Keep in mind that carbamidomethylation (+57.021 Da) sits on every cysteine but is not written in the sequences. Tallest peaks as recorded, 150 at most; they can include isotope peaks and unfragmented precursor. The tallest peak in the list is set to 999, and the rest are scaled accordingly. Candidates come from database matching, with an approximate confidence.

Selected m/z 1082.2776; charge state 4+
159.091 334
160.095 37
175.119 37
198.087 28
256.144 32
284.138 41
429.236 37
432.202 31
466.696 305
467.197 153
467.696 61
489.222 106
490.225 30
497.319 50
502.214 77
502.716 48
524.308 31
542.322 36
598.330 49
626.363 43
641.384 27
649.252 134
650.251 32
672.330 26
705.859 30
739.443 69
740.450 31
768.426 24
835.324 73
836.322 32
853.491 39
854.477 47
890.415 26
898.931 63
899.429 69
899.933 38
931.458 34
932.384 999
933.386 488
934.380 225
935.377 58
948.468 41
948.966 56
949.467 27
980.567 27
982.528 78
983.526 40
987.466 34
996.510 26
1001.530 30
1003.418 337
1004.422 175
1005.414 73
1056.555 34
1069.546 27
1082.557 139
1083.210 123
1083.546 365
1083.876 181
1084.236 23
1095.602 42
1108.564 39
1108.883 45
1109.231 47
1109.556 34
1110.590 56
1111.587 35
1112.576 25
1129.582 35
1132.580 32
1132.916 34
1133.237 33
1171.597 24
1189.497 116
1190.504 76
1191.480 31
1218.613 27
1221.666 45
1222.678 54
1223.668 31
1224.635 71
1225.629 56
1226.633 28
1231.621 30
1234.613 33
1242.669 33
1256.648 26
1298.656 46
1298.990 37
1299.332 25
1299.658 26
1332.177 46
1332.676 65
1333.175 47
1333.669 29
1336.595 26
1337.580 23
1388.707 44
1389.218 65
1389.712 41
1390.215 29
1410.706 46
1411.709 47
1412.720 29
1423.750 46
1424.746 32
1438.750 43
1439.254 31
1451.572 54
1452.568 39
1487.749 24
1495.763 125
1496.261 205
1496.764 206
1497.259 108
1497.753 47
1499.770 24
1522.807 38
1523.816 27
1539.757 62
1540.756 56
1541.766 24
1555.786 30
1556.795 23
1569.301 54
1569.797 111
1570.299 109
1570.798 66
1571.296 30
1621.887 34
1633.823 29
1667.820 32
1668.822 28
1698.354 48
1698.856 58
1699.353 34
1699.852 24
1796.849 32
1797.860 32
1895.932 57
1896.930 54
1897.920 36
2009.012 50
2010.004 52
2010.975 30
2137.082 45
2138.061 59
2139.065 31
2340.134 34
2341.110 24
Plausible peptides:
  AGRVIELNEQNWEQEVLQSDKPVLVDFWAPWCGPCR, 99%
PTMs: only the fixed ones; Chemical formula: C193H289N53O57S2; Mass error: +0.6 ppm; Bond coverage: 26 of 35; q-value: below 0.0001; From protein: Thioredoxin (trxA1, O67747); Taxon: Aquifex aeolicus; Measured neutral mass: 4325.081 Da
Assignments: imm W 159.091 | imm W M+1 160.095 | y1 175.119 | internal-PW-CO 256.144 | internal-PW 284.138 | y3 432.202 | y7++ 466.696 | y7++ M+1 467.197 | y7++ M+2 467.696 | y4 489.222 | y4 M+1 490.225 | b5 497.319 | y8++ 502.214 | y8++ M+1 502.716 | internal-PVLVD 524.308 | b6 626.363 | y5 649.252 | y5 M+1 650.251 | b12++ 705.859 | b7 739.443 | y6 835.324 | y6 M+1 836.322 | b8 853.491 | b15-NH3++ 890.415 | b15++ 898.931 | b15++ M+1 899.429 | b15++ M+2 899.933 | y7 932.384 | y7 M+1 933.386 | b16++ 948.468 | b16++ M+1 948.966 | b16++ M+2 949.467 | b9 982.528 | b9 M+1 983.526 | b17-NH3++ 996.510 | y8 1003.418 | y8 M+1 1004.422 | b28+++ 1108.564 | b10 1110.590 | b10 M+1 1111.587 | y9 1189.497 | y9 M+1 1190.504 | b11 1224.635 | b11 M+1 1225.629 | b11 M+2 1226.633 | b23++ 1332.177 | b23++ M+1 1332.676 | b23++ M+2 1333.175 | b23++ M+3 1333.669 | b24++ 1388.707 | b24++ M+1 1389.218 | b24++ M+2 1389.712 | b24++ M+3 1390.215 | b12 1410.706 | b12 M+1 1411.709 | b12 M+2 1412.720 | y11 1451.572 | y11 M+1 1452.568 | b26++ 1495.763 | b26++ M+1 1496.261 | b26++ M+2 1496.764 | b26++ M+3 1497.259 | b13 1539.757 | b13 M+1 1540.756 | b13 M+2 1541.766 | b27++ 1569.301 | b27++ M+1 1569.797 | b27++ M+2 1570.299 | b27++ M+3 1570.798 | b14 1667.820 | b14 M+1 1668.822 | b15 1796.849 | b15 M+1 1797.860 | b16 1895.932 | b16 M+1 1896.930 | b16 M+2 1897.920 | b17 2009.012 | b17 M+1 2010.004 | b18 2137.082
Probably mixed in: DSIIIVVSNPVDTLTYATIK, charge 2, m/z 1081.60; its peaks: b4 429.236 | b6 641.384 | b7 740.450 | y11 1221.666

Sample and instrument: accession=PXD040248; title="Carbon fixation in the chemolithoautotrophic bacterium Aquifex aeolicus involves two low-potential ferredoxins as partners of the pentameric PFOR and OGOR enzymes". Origin (species): Aquifex aeolicus. Sample details: strain: VF5; material: cells; medium: SME mineral medium with H2/CO2 and thiosulfate; time: late exponential phase; extract: soluble fraction. The digestion used trypsin. The instrument was Q Exactive, and the fragmentation method was HCD.